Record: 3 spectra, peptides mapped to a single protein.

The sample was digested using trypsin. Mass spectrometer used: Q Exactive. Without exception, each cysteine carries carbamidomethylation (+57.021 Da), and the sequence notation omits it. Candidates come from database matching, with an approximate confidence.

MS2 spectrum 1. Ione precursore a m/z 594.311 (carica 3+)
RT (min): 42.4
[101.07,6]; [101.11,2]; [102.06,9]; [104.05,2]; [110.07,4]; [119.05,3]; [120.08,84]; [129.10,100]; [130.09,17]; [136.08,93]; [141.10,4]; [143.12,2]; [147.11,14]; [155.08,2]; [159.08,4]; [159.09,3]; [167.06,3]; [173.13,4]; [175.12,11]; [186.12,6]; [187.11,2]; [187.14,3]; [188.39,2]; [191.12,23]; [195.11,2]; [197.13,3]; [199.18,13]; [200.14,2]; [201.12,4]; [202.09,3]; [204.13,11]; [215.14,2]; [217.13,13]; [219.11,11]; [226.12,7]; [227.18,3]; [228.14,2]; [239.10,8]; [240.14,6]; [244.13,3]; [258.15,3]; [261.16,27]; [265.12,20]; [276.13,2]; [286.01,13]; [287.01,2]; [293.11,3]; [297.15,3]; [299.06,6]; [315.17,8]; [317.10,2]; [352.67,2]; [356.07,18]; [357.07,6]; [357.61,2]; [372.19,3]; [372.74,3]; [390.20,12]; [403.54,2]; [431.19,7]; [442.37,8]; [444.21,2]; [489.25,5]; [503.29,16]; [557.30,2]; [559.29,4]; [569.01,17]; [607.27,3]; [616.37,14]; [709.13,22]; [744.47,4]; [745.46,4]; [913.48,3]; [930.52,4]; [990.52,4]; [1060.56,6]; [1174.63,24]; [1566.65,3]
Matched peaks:
129.10  y1-H2O
136.08  Imm-Y
120.08  Imm-F
261.16  y3
191.12  internal-FA-CO
265.12  a2
130.09  y1-NH3
503.29  y5
616.37  y6
147.11  y1
199.18  internal-IL-CO
390.20  y4
204.13  y2
219.11  internal-FA
102.06  Imm-E
315.17  internal-EKG
431.19  internal-GEPF
186.12  y2-H2O
1060.56  y10-NH3
240.14  internal-EK-H2O
930.52  y9
744.47  y7
559.29  internal-PFADK
372.19  y4-H2O
297.15  internal-EKG-H2O
607.27  b5
227.18  internal-IL
372.74  y7++
244.13  y3-NH3
293.11  b2
258.15  internal-EK
101.11  Imm-K
352.67  b6++
187.11  y2-NH3
Leading candidate: YEKGEPFADKILEGGK (0.99)

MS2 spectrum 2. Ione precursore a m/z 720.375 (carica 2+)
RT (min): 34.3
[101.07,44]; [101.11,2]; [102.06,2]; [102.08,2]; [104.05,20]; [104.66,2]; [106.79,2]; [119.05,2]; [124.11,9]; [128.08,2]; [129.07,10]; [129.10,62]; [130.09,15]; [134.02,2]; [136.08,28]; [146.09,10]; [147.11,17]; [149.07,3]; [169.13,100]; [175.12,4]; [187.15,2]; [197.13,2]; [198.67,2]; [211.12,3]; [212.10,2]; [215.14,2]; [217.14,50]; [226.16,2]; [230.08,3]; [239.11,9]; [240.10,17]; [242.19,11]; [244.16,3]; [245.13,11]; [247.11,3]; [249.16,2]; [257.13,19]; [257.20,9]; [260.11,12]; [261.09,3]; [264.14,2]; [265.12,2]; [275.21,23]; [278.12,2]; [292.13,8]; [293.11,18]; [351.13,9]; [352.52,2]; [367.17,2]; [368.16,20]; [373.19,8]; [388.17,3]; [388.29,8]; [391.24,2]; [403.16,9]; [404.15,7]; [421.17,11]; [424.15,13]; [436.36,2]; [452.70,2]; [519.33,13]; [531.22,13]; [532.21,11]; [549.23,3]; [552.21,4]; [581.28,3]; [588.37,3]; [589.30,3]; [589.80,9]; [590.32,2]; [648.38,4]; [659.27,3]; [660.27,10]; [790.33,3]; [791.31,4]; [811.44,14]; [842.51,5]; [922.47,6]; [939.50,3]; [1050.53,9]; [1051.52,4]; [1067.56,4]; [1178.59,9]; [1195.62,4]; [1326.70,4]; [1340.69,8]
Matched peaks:
129.10  y1-H2O
217.14  a2
101.07  Imm-Q
136.08  Imm-Y
275.21  y2
104.05  Imm-M
147.11  y1
130.09  y1-NH3
811.44  y6
424.15  internal-YEM
519.33  y4
245.13  b2
421.17  internal-QYE
1178.59  y9-NH3
1050.53  y8-NH3
257.20  y2-H2O
589.80  y9-NH3++
403.16  internal-QYE-H2O
388.29  y3
373.19  b3
922.47  y7-NH3
1067.56  y8
1195.62  y9
648.38  y5
552.21  internal-QYEM
589.30  y9-H2O++
388.17  internal-MQQ
939.50  y7
549.23  internal-QQYE
101.11  Imm-K
102.06  Imm-E
Leading candidate: LMQQQYEMLKK (0.99)

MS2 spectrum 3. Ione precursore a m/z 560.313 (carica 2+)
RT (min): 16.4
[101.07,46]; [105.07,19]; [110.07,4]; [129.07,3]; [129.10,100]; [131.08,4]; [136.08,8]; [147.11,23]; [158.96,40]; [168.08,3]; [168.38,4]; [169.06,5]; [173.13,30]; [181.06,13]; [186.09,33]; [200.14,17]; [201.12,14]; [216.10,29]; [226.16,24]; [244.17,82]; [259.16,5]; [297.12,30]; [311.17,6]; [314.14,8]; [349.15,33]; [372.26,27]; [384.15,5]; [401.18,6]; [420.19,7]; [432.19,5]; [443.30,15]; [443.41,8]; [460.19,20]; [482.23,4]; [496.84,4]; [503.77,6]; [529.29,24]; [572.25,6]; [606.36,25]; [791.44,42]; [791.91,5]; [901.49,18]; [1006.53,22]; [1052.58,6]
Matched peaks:
129.10  y1-H2O
244.17  y2
101.07  Imm-Q
791.44  y7
349.15  internal-GQY
173.13  a2
372.26  y3
606.36  y5
226.16  y2-H2O
147.11  y1
1006.53  y9
443.30  y4
201.12  b2
136.08  Imm-Y
314.14  internal-QGQ
420.19  internal-GQYA
503.77  y9++
401.18  internal-SQGQ
311.17  b3-H2O
Leading candidate: ISQGQYAKPK (0.99)

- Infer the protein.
  Efflux RND transporter periplasmic adaptor subunit (FUT82_12195, A0A0B7GRZ7, Treponema phagedenis).

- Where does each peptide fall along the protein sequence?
  LMQQQYEMLKK (132-142), ISQGQYAKPK (162-171), YEKGEPFADKILEGGK (277-292).

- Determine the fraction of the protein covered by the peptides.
  Sequence coverage: 37/332 residues, 11%.